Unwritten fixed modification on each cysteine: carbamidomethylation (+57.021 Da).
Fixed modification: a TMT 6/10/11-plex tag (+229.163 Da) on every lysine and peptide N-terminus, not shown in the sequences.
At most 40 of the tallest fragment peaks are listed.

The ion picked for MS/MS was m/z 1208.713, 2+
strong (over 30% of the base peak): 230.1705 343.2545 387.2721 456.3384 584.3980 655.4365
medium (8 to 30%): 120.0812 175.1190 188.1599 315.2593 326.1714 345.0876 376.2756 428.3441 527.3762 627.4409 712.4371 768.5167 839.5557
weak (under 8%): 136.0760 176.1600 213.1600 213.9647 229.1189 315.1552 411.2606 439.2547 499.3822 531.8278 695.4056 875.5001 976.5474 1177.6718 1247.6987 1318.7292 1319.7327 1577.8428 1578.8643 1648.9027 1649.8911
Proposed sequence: LLAGALAGTTAASLTYPLDLVR
Probability correct: 99%
Formula: C107[13C]4H187N26[15N]O32; Intensity explained: 88%; From protein: Mitochondrial coenzyme A transporter SLC25A42 (Slc25a42, Q8R0Y8); Protein's organism: Mus musculus
Peak assignments:
175.12  y_1
387.27  y_3
712.44  y_6
875.50  y_7
976.55  y_8
1247.70  y_11
1318.73  y_12
1577.84  y_15
1648.90  y_16
343.25  b_1
456.34  b_2
527.38  b_3
584.40  b_4
655.44  b_5
768.52  b_6
839.56  b_7
695.41  y_6-NH3
315.26  a_1
428.34  a_2
499.38  a_3
627.44  a_5
213.16  int(LV)
229.12  int(LD)
326.17  int(PLD)
439.25  int(PLDL)
136.08  immonium Y
230.17  whole tag
1319.73  y_12 13C

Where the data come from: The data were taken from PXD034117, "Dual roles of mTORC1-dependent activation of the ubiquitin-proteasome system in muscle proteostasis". The analysed material came from Mus musculus. Conditions of this sample: material: skeletal muscle. Peptides were generated by digestion with trypsin. Data were collected on Q Exactive HF.